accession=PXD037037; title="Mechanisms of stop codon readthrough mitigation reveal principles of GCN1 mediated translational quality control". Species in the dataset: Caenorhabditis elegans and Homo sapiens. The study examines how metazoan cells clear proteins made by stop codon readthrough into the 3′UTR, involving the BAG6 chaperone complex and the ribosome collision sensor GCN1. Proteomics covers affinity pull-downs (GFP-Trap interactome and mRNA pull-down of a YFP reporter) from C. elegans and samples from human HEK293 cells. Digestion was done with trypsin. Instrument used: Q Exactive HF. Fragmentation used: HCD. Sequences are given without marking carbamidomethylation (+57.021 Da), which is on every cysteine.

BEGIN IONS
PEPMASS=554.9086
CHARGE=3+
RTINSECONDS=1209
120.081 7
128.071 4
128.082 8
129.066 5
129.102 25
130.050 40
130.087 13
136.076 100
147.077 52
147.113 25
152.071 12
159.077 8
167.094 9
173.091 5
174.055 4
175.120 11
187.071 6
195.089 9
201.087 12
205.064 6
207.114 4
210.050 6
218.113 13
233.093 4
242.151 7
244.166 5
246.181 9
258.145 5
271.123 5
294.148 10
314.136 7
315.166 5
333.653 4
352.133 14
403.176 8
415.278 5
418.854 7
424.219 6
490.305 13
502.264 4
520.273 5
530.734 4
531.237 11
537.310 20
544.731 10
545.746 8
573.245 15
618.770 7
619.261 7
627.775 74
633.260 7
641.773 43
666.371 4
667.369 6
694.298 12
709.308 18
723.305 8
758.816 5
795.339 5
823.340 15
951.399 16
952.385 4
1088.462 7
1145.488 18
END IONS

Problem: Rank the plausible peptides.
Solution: MRDQYEQHGHYAQ (confidence 0.99)

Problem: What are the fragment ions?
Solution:
147.077 y1
218.113 y2
403.176 b3
531.237 b4
694.298 b5
823.340 b6
951.399 b7
1088.462 b8
544.731 b8(2+)
1145.488 b9
573.245 b9(2+)
641.773 b10(2+)
723.305 b11(2+)
758.816 b12(2+)
129.066 y1-18
130.050 y1-17
201.087 y2-17
952.385 y8-17
271.123 b2-17
633.260 b10-17(2+)
167.094 internal HG-28
195.089 internal HG
136.076 imm. Y

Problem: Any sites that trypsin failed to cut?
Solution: 1 altogether: after R2.

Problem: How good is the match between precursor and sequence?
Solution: Theoretical m/z = 554.9074, thus error = +2.1 ppm.